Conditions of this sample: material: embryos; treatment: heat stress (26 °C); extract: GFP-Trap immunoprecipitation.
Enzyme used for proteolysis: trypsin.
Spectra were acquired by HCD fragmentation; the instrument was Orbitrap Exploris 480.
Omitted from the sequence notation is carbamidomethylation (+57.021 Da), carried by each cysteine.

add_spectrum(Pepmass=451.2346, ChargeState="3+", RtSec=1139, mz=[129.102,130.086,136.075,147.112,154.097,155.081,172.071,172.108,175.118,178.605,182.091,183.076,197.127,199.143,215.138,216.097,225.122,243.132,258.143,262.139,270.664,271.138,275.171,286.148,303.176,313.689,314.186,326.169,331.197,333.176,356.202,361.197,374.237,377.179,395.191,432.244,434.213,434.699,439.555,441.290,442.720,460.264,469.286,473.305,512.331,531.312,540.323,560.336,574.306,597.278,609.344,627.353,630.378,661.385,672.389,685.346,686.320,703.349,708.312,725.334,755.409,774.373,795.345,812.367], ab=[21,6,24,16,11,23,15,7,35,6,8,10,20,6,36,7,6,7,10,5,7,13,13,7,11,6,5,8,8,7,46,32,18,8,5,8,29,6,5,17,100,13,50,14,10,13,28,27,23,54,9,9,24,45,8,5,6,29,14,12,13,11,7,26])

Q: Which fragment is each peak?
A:
* 175.12 = y1+
* 303.18 = y2+
* 434.21 = y3+
* 597.28 = y4+
* 725.33 = y5+
* 812.37 = y6+
* 356.20 = b3+
* 178.61 = b3++
* 469.29 = b4+
* 540.32 = b5+
* 270.66 = b5++
* 627.35 = b6+
* 755.41 = b7+
* 286.15 = y2-NH3+
* 708.31 = y5-NH3+
* 795.35 = y6-NH3+
* 609.34 = b6-H2O+
* 441.29 = a4+
* 512.33 = a5+
* 136.08 = Y immonium

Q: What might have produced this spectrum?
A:
1) RAQLASQYMQR (confidence 99%)

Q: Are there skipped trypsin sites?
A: Uncut after R1; total 1.

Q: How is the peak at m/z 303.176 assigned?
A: m/z 303.176 represents y2+, namely the last 2 residues (QR), charge 1+.

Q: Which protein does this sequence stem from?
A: Polyadenylate-binding protein (pab-2, Q19579), residues 425 to 435 (not unique: other genes encoding it, 2).

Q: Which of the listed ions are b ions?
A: b3, b4, b5, b6 and b7.